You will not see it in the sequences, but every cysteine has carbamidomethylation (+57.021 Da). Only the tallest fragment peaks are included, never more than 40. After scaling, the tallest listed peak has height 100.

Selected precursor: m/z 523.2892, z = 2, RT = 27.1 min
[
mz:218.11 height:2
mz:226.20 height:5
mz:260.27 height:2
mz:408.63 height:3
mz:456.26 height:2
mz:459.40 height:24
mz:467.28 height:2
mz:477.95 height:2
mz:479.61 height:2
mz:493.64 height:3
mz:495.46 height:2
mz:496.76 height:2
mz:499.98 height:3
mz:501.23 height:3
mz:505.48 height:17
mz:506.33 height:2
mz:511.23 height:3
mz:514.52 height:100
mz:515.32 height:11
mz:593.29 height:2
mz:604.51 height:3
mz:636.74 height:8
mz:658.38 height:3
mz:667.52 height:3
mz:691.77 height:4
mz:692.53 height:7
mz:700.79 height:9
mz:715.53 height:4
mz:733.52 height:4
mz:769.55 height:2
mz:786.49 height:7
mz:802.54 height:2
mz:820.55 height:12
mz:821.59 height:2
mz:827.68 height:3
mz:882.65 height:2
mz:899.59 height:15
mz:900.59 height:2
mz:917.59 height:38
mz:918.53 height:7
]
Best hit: KPSECIALK, 0.99
Mods: only the fixed ones
Formula: C45H80N12O14S
Calculated mass: 1044.5638 Da
Precursor error: +0.1 ppm
Matched intensity: 68%
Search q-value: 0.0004
From protein: Phage repressor (NWMN_1812, A0A0H3K9C9)
Residues: 111-119
Protein's organism: Staphylococcus aureus
Observed mass: 1044.564 Da
Assignments:
[
mz:218.11 height:2 annotation:?
mz:226.20 height:5 annotation:b2
mz:260.27 height:2 annotation:y2
mz:408.63 height:3 annotation:?
mz:456.26 height:2 annotation:?
mz:459.40 height:24 annotation:y8²⁺
mz:467.28 height:2 annotation:?
mz:477.95 height:2 annotation:?
mz:479.61 height:2 annotation:?
mz:493.64 height:3 annotation:?
mz:495.46 height:2 annotation:?
mz:496.76 height:2 annotation:?
mz:499.98 height:3 annotation:?
mz:501.23 height:3 annotation:?
mz:505.48 height:17 annotation:?
mz:506.33 height:2 annotation:?
mz:511.23 height:3 annotation:?
mz:514.52 height:100 annotation:parent-H2O²⁺
mz:515.32 height:11 annotation:?
mz:593.29 height:2 annotation:?
mz:604.51 height:3 annotation:y5
mz:636.74 height:8 annotation:?
mz:658.38 height:3 annotation:?
mz:667.52 height:3 annotation:?
mz:691.77 height:4 annotation:?
mz:692.53 height:7 annotation:?
mz:700.79 height:9 annotation:?
mz:715.53 height:4 annotation:?
mz:733.52 height:4 annotation:y6
mz:769.55 height:2 annotation:?
mz:786.49 height:7 annotation:b7
mz:802.54 height:2 annotation:y7-H2O
mz:820.55 height:12 annotation:y7
mz:821.59 height:2 annotation:y7+i
mz:827.68 height:3 annotation:?
mz:882.65 height:2 annotation:b8-NH3
mz:899.59 height:15 annotation:b8
mz:900.59 height:2 annotation:?
mz:917.59 height:38 annotation:y8
mz:918.53 height:7 annotation:y8+i
]

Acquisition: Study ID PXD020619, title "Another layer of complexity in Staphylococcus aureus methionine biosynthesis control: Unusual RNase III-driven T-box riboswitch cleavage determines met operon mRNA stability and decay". The biological material was derived from Staphylococcus aureus subsp. aureus str. Newman. Protease for the digest: trypsin. How were the ions fragmented? By CID. Fragment masses are of low resolution, good to about 0.5 m/z.